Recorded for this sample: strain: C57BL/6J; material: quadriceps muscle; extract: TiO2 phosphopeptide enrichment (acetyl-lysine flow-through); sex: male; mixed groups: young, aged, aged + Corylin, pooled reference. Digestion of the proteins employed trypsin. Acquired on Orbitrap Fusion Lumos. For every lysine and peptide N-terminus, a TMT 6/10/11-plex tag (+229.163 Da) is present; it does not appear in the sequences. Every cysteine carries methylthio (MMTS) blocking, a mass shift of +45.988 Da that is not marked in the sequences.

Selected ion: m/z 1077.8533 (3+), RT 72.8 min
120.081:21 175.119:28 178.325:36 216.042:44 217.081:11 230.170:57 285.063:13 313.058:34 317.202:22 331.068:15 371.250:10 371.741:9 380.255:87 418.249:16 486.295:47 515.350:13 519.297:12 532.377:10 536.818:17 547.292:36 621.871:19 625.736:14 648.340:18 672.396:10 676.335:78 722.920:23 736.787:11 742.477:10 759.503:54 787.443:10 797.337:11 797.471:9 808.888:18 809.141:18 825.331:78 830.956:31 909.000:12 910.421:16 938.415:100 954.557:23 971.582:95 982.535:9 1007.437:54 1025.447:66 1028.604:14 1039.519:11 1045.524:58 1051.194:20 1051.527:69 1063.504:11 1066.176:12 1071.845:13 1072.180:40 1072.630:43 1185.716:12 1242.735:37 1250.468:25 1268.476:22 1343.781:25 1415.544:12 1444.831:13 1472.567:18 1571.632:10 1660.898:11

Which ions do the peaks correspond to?
y(1) +R 175.12, y(2) +K 532.38, y(4) +QV 759.50, y(4)++ 380.26, y(6) +PD 971.58, y(6)++ 486.30, y(7) +T 1072.63, y(7)++ 536.82, y(8) +L 1185.72, y(9) +G 1242.74, y(9)++ 621.87, y(10) +T 1343.78, y(10)++ 672.40, y(11) +T 1444.83, y(11)++ 722.92, y(12)++ +E 787.44, y(13) +S 1660.90, y(13)++ 830.96, y(15)++ +GV 909.00, y(16)++ +F 982.54, b(1) +S 317.20, b(2) +T 418.25, b(3) +E 547.29, b(4) +E 676.34, b(5) +C 825.33, b(6) +L 938.42, b(7) +S 1025.45, b(8) +Y[+79.9663] 1268.48, b(9) +F 1415.54, b(10) +G 1472.57, b(11) +V 1571.63, y(2)-NH3 515.35, y(4)-NH3 742.48, y(4)-NH3++ 371.74, y(6)-NH3 954.56, b(7)-H2O 1007.44, b(8)-H2O 1250.47, a(3) 519.30, a(4) 648.34, a(5) 797.34, a(6) 910.42, precursor-H2O+++ 1071.85, precursor-NH3+++ 1072.18, SE internal 217.08, SY[+79.9663]-H2O internal 313.06, SY[+79.9663] internal 331.07, PDQVK internal 797.47, Imm-F 120.08, Imm-Y(ph) 216.04, tag ion 230.17

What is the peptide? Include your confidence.
STEECLSY[+79.9663]FGVSETTGLTPDQVKR, almost certain, 99%

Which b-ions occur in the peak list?
b1, b2, b3, b4, b5, b6, b7, b8, b9, b10 and b11.